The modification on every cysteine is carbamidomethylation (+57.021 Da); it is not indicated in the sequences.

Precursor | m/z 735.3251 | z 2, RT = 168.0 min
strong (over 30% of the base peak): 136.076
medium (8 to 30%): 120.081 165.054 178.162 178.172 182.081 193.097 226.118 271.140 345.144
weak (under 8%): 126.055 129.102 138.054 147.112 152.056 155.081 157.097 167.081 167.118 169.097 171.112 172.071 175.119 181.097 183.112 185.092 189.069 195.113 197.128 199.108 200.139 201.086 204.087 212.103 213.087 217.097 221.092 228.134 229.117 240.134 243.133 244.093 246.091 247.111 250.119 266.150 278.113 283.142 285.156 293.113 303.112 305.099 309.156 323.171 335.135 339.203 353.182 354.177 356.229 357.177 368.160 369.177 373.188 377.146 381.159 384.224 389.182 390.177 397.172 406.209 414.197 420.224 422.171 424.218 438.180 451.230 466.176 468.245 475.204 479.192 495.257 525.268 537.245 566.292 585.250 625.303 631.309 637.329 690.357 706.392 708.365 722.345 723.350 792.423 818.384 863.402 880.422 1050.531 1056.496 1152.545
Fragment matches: {"y1 +Y": 182.081, "y2 +Y": 345.144, "b2 +VG": 157.097, "b3 +N": 271.140, "b4 +I": 384.224, "b8": 880.422, "b5-H2O": 495.257, "a2": 129.102, "a4": 356.229, "int GMG": 246.091, "int GGY": 278.113, "int GNI": 285.156, "int GMGG": 303.112, "int NIE": 357.177, "int YFG": 368.160, "int GNIE": 414.197, "imm F": 120.081, "imm Y": 136.076}
Leading candidate: VGNIEYFGMGGYY (prob. 99%)
Mods: none
Mass error: +1.6 ppm
Bond coverage: 6 of 12
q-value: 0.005
Protein match: Sodium/potassium-transporting ATPase subunit beta-1 (Atp1b1, P14094)
Organism: Mus musculus
Neutral mass: 1468.636 Da
Termini: one end was not made by the enzyme

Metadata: Conditions of this sample: organism: Mus musculus; material: brain; treatment: untreated; extract: C18 desalting, MAX then HILIC glycopeptide enrichment. The protease used was trypsin. Data were collected with HCD fragmentation on Orbitrap Fusion Lumos.